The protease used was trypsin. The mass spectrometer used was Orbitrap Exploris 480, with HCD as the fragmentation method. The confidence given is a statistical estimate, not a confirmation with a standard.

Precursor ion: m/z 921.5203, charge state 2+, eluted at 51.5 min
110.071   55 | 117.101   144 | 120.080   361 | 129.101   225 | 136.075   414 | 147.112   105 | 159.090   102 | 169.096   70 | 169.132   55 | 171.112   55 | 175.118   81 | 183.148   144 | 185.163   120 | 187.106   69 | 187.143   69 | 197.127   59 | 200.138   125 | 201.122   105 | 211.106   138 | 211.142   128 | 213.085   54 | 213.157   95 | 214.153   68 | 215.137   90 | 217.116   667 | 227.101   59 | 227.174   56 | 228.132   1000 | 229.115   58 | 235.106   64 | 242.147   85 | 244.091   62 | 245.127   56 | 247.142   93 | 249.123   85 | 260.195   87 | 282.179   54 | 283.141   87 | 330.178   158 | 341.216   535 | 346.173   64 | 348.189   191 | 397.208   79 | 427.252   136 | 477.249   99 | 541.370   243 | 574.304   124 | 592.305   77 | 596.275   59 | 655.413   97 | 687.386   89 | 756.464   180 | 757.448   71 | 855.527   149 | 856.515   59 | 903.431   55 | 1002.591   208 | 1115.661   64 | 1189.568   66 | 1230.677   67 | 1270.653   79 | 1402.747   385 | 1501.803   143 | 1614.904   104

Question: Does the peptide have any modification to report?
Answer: None.

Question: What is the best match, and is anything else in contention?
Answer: VQLVGDDLFVTNPAILK
Confidence in the match: secure, 99%
Alternatives: none in contention

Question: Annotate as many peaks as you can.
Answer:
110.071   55 ? | 117.101   144 ? | 120.080   361 imm F | 129.101   225 y1-H2O | 136.075   414 ? | 147.112   105 y1 | 159.090   102 ? | 169.096   70 int PA | 169.132   55 ? | 171.112   55 ? | 175.118   81 ? | 183.148   144 ? | 185.163   120 int LV-CO | 187.106   69 ? | 187.143   69 ? | 197.127   59 ? | 200.138   125 a2 | 201.122   105 int VT | 211.106   138 b2-NH3 | 211.142   128 ? | 213.085   54 ? | 213.157   95 int LV | 214.153   68 int QL-CO | 215.137   90 ? | 217.116   667 ? | 227.101   59 ? | 227.174   56 int IL | 228.132   1000 b2 | 229.115   58 int DL | 235.106   64 ? | 242.147   85 int QL | 244.091   62 ? | 245.127   56 ? | 247.142   93 int FV | 249.123   85 ? | 260.195   87 y2 | 282.179   54 int PAI | 283.141   87 ? | 330.178   158 int FVT-H2O | 341.216   535 b3 | 346.173   64 ? | 348.189   191 int FVT | 397.208   79 ? | 427.252   136 ? | 477.249   99 ? | 541.370   243 y5 | 574.304   124 ? | 592.305   77 ? | 596.275   59 ? | 655.413   97 y6 | 687.386   89 ? | 756.464   180 y7 | 757.448   71 ? | 855.527   149 y8 | 856.515   59 ? | 903.431   55 ? | 1002.591   208 y9 | 1115.661   64 y10 | 1189.568   66 ? | 1230.677   67 ? | 1270.653   79 ? | 1402.747   385 y13 | 1501.803   143 y14 | 1614.904   104 y15

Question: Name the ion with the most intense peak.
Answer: Identity of m/z 228.132: b2 - the first 2 residues (VQ), charge 1+.

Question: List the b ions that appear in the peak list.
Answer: b2 and b3.

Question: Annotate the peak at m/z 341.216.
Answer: m/z: 341.216 | Ion: b3 | Description: the first 3 residues (VQL), charge 1+